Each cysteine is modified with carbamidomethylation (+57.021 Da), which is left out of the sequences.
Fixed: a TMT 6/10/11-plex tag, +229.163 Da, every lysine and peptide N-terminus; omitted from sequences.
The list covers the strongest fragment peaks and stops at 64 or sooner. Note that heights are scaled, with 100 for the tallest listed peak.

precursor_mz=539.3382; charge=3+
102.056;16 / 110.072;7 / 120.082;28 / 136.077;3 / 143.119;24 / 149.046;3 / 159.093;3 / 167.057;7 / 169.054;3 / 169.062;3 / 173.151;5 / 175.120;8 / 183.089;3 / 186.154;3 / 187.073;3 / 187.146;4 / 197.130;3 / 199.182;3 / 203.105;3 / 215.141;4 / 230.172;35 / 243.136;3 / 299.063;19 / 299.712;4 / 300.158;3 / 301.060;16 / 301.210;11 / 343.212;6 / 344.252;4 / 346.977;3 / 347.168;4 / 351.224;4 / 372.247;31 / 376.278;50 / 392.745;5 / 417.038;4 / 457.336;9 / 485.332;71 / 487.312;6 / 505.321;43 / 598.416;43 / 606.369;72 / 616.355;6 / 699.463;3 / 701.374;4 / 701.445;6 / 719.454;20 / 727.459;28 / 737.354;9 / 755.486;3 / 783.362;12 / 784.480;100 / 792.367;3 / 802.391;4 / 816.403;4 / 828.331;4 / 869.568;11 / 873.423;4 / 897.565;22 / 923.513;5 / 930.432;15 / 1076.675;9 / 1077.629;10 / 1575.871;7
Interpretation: AAIIEGLLTEK
Confidence: almost certain
Mods: only the fixed ones | Monoisotopic mass: 1614.9962 Da | Share of listed intensity explained: 70% | Neutral mass: 1614.993 Da | Order not fixed by the main ion series: none
Fragment assignments:
102.056;16 E immonium / 110.072;7 n/a / 120.082;28 n/a / 136.077;3 n/a / 143.119;24 n/a / 149.046;3 n/a / 159.093;3 n/a / 167.057;7 n/a / 169.054;3 n/a / 169.062;3 internal EG-H2O / 173.151;5 n/a / 175.120;8 n/a / 183.089;3 n/a / 186.154;3 n/a / 187.073;3 internal EG / 187.146;4 internal LT-CO / 197.130;3 internal LT-H2O / 199.182;3 n/a / 203.105;3 n/a / 215.141;4 internal LT / 230.172;35 intact tag / 243.136;3 internal IE / 299.063;19 n/a / 299.712;4 n/a / 300.158;3 internal IEG / 301.060;16 n/a / 301.210;11 b1 / 343.212;6 n/a / 344.252;4 a2 / 346.977;3 n/a / 347.168;4 n/a / 351.224;4 y4-H2O^2 / 372.247;31 b2 / 376.278;50 y1 / 392.745;5 n/a / 417.038;4 n/a / 457.336;9 a3 / 485.332;71 b3 / 487.312;6 y2-H2O / 505.321;43 y2 / 598.416;43 b4 / 606.369;72 y3 / 616.355;6 n/a / 699.463;3 a5 / 701.374;4 n/a / 701.445;6 y4-H2O / 719.454;20 y4 / 727.459;28 b5 / 737.354;9 n/a / 755.486;3 n/a / 783.362;12 n/a / 784.480;100 b6 / 792.367;3 n/a / 802.391;4 n/a / 816.403;4 n/a / 828.331;4 n/a / 869.568;11 a7 / 873.423;4 n/a / 897.565;22 b7 / 923.513;5 n/a / 930.432;15 n/a / 1076.675;9 n/a / 1077.629;10 n/a / 1575.871;7 n/a

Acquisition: The sample was taken from Cupriavidus necator H16. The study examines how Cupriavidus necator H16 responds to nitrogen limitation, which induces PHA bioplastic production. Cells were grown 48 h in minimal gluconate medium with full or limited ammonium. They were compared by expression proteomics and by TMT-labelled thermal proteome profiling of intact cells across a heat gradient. Sample details: strain: H16; material: cells. Proteins were subjected to digestion with trypsin. MS used: Q Exactive. Charge deconvolution was applied to those fragments whose charge was readable.